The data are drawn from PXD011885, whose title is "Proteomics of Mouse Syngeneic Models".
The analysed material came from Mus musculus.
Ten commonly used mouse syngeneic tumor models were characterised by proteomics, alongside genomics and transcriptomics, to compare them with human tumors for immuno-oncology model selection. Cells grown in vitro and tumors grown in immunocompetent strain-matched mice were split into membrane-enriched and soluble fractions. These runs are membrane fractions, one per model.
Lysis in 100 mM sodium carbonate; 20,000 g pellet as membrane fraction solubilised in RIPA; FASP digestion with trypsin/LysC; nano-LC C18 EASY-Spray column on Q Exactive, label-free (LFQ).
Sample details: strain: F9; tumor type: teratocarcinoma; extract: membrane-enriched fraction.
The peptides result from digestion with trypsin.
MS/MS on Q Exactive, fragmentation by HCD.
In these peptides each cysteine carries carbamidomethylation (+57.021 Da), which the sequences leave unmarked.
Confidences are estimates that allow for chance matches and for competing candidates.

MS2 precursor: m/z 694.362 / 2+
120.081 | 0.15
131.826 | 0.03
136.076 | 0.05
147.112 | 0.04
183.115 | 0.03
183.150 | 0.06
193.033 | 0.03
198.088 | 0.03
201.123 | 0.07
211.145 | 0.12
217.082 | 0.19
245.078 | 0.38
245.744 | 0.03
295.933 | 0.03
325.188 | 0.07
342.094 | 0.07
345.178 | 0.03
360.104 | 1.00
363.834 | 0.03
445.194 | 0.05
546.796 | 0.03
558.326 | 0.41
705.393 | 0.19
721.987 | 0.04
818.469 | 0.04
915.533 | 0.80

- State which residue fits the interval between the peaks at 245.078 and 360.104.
  The gap is 115.026, which matches aspartate (D), residue mass 115.027.

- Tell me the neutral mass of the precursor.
  The m/z less the proton mass (1.00728), all multiplied by 2, is 1386.709 Da.

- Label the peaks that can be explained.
  y1 147.112
y5 558.326
y6 705.393
y7 818.469
y8 915.533
b2 245.078
b3 360.104
y3-17 345.178
b3-18 342.094
a2 217.082
int IP-28 183.150
int IP 211.145
int PVQ 325.188
Imm-F 120.081

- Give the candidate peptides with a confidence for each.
  1) DEDIPLFPVQSK 99%